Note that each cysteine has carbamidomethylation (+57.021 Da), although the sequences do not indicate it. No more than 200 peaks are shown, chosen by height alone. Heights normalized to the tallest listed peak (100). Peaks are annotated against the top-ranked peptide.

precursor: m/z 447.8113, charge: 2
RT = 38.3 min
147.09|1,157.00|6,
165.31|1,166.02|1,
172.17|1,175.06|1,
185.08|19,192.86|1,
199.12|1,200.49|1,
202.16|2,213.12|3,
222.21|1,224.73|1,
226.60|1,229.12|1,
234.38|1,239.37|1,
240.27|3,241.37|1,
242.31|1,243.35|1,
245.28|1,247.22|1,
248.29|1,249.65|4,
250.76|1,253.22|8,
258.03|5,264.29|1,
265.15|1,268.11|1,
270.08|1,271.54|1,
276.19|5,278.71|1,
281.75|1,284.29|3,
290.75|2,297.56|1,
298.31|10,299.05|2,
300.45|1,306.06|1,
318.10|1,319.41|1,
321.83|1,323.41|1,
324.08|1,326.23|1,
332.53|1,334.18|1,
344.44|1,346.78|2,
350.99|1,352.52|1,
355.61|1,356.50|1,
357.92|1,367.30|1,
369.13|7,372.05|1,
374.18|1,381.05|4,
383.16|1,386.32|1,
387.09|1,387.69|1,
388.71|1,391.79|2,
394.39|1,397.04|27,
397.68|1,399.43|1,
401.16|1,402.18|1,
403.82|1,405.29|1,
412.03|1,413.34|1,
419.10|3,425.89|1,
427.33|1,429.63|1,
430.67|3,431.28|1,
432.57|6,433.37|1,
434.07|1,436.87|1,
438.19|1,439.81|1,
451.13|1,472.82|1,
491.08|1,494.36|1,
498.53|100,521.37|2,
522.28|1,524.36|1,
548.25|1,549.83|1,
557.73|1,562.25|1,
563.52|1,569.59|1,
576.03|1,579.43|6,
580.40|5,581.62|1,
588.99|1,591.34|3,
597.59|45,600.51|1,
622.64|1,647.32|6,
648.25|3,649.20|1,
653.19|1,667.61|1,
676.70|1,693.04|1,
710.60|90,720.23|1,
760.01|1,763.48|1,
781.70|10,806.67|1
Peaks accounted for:
- y(4), 498.53
- y(5) +V, 597.59
- y(6) +I, 710.60
- y(7) +A, 781.70
- b(2) +IA, 185.08
- b(3) +I, 298.31
- b(4) +V, 397.04
Proposed sequence: IAIVPILR (firm)
Modifications: none
Formula: C43H79N11O9
Theoretical neutral mass: 893.6062 Da
Precursor error: +2.0 ppm
Bonds covered: 4 of 7
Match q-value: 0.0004
Source protein: Uracil phosphoribosyltransferase (upp, A0A136WBB2)
Location: 71-78
Neutral mass: 893.608 Da

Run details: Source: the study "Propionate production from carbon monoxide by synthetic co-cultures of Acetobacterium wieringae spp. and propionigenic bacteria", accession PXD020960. The study's record names Acetobacterium wieringae and Anaerotignum neopropionicum DSM 3847. The sample: strain: Acetobacterium wieringae strain JM + Anaerotignum neopropionicum DSM 3847; material: cell pellet; treatment: carbon monoxide with 20 mM acetate; medium: basal medium with 1 mM formate, 0.1 g/L yeast extract, 20 mM acetate, CO/N2/CO2 (50:30:20) headspace; time: day 15; extract: SDS lysate, in-gel trypsin digest; fraction: gel slice 1. Protease for the digest: trypsin. The instrument was LTQ Orbitrap, and the fragmentation method was CID. Expect fragment mass errors of up to 0.5 m/z.